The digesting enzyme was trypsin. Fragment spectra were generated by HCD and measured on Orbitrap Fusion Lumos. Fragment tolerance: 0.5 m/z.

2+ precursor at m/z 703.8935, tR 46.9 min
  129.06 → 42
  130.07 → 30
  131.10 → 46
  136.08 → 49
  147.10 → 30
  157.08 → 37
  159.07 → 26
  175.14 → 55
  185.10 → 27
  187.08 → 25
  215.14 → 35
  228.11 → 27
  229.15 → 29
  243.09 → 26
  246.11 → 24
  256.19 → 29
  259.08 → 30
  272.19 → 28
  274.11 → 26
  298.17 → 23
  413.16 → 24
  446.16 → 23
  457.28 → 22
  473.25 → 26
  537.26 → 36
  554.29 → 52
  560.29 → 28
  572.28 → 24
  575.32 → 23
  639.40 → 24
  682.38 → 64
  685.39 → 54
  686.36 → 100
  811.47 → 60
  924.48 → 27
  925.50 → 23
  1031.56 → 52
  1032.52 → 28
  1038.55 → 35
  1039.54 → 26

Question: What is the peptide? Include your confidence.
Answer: GVVLNLEGAPANPR (0.99)

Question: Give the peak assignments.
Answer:
  175.14 y(1)
  272.19 y(2)
  457.28 y(4)
  554.29 y(5)
  682.38 y(7)
  811.47 y(8)
  924.48 y(9)
  1038.55 y(10)
  157.08 b(2)
  256.19 b(3)
  537.26 y(5)-17
  129.06 a(2)
  228.11 a(3)
  1039.54 y(10) 13C

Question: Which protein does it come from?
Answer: Uncharacterized protein (Tb04.1H19.1210, Q584C7), residues 743 to 756.

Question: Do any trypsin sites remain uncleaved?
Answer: None.

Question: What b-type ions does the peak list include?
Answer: b2 and b3.